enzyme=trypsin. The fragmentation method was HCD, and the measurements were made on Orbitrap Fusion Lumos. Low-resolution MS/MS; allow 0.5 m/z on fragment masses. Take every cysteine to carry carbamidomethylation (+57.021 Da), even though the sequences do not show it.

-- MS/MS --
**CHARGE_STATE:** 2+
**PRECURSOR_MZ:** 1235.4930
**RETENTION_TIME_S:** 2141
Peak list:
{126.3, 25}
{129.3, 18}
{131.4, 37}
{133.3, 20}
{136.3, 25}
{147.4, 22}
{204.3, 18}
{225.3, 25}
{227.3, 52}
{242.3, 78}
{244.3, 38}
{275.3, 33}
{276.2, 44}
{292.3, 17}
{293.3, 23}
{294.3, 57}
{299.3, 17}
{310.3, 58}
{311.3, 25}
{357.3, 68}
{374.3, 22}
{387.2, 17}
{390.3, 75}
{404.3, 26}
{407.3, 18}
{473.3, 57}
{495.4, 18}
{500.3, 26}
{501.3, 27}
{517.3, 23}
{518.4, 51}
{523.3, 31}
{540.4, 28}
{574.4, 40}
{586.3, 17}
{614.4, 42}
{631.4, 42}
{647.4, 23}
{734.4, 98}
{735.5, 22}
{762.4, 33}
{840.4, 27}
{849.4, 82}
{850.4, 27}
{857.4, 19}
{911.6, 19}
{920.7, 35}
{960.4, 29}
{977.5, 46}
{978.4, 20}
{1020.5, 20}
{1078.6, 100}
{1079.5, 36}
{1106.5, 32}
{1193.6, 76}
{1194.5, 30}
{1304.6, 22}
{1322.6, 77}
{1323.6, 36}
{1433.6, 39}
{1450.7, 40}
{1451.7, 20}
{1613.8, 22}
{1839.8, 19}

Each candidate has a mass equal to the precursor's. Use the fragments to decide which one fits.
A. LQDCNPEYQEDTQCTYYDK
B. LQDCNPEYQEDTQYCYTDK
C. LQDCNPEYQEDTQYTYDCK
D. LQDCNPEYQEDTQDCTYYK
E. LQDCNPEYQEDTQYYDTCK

D. b and y ions with a match: 16 for A, 16 for B, 16 for C, 20 for D and 17 for E.

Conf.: near certain
Peak assignments:
| m/z | ion |
|---|---|
| 1078.6 | y8 |
| 734.4 | y5 |
| 849.4 | y6 |
| 242.3 | b2 |
| 1322.6 | y10 |
| 1193.6 | y9 |
| 357.3 | b3 |
| 310.3 | y2 |
| 473.3 | y3 |
| 977.5 | y7 |
| 614.4 | b5-NH3 |
| 631.4 | b5 |
| 1450.7 | y11 |
| 574.4 | y4 |
| 1323.6 | y10 M+1 |
| 1079.5 | y8 M+1 |
| 920.7 | y14++ |
| 1194.5 | y9 M+1 |
| 960.4 | y7-NH3 |
| 840.4 | b7-NH3 |
| 850.4 | y6 M+1 |
| 500.3 | b4-NH3 |
| 136.3 | immonium Y |
| 225.3 | b2-NH3 |
| 517.3 | b4 |
| 293.3 | y2-NH3 |
| 1613.8 | y12 |
| 147.4 | y1 |
| 1304.6 | y10-H2O |
| 735.5 | y5 M+1 |
| 978.4 | y7 M+1 |
| 1451.7 | y11 M+1 |
| 1020.5 | b8 |
| 911.6 | y14-H2O++ |
| 857.4 | b7 |
| 1839.8 | y14 |
| 292.3 | y2-H2O |